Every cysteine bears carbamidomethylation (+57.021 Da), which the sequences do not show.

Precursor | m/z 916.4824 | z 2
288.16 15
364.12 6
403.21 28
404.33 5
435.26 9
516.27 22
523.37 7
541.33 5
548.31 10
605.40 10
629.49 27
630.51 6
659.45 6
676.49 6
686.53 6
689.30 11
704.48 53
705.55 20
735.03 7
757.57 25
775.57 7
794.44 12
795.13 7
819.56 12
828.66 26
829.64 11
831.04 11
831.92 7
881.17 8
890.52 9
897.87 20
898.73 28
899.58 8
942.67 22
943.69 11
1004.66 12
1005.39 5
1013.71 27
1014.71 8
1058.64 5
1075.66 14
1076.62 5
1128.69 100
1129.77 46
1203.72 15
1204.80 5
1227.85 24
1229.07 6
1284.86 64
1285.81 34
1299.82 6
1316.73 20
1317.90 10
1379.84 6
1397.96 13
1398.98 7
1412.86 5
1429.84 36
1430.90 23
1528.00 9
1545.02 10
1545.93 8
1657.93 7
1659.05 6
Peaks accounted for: 403.21 -> y3; 629.49 -> y5; 757.57 -> y6; 828.66 -> y7; 942.67 -> y8; 1013.71 -> y9; 1128.69 -> y10; 1227.85 -> y11; 1284.86 -> y12; 1397.96 -> y13; 735.03 -> y14²⁺; 881.17 -> y16²⁺; 364.12 -> b3; 435.26 -> b4; 548.31 -> b5; 605.40 -> b6; 704.48 -> b7; 819.56 -> b8; 890.52 -> b9; 1004.66 -> b10; 1075.66 -> b11; 1203.72 -> b12; 1316.73 -> b13; 1429.84 -> b14; 1545.02 -> b15; 1657.93 -> b16; 1379.84 -> y13-H2O; 686.53 -> b7-H2O; 1058.64 -> b11-NH3; 1299.82 -> b13-NH3; 1412.86 -> b14-NH3; 676.49 -> a7; 404.33 -> y3 iso1; 630.51 -> y5 iso1; 705.55 -> b7 iso1; 829.64 -> y7 iso1; 943.69 -> y8 iso1; 1014.71 -> y9 iso1; 1076.62 -> b11 iso1; 1129.77 -> y10 iso1; 1204.80 -> b12 iso1; 1285.81 -> y12 iso1; 1317.90 -> b13 iso1; 1398.98 -> y13 iso1; 1430.90 -> b14 iso1; 1545.93 -> b15 iso1; 1659.05 -> b16 iso1
Best hit: AYEALGVDANAQLLDIR
Conf.: very high, 99%
Next best: none close
Modifications: none | Formula: C80H130N22O27 | Calculated monoisotopic mass: 1830.9476 Da | Precursor error: +1.5 ppm | Bonds covered: 15 of 16 | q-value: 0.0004 | Residues whose order the peaks leave open: Y2-E3

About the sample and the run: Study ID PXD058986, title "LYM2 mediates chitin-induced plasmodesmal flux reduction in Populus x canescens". The origin of the sample is Populus tremula x Populus alba. Conditions of this sample: strain: INRA 717-1B4; material: leaf; extract: chitin bead affinity pull-down, SDS-PAGE gel slice in-gel tryptic digest. Proteins were proteolysed with trypsin. These spectra were measured on LTQ Orbitrap Velos. Fragment tolerance: 0.5 m/z.